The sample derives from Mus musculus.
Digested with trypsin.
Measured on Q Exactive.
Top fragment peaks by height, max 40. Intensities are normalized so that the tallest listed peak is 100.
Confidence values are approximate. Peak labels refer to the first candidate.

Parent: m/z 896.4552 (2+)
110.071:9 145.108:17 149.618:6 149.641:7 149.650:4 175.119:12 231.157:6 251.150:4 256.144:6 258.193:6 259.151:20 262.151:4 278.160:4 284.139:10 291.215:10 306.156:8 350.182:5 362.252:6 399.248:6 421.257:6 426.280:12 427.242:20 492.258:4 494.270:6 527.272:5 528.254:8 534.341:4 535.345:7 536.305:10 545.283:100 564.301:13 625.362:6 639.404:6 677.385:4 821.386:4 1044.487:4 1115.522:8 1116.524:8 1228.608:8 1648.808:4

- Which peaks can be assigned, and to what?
  110.071: immonium H, 145.108: tag ion, 175.119: y1, 231.157: a1, 251.150: HL internal, 256.144: PW-CO internal, 259.151: b1, 262.151: y2, 284.139: PW internal, 306.156: PAH internal, 399.248: a3, 427.242: b3, 527.272: y4-H2O, 528.254: y4-NH3, 536.305: a4, 545.283: y4, 564.301: b4, 677.385: b5, 1044.487: y8, 1115.522: y9, 1116.524: y9 M+1, 1228.608: y10

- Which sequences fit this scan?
  [iTRAQ4plex]-NPAHLAQQQDPWSR
Confidence in the match: high, 99%

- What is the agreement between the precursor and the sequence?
  That is an error of +1.4 ppm, since the calculated m/z is 896.4540.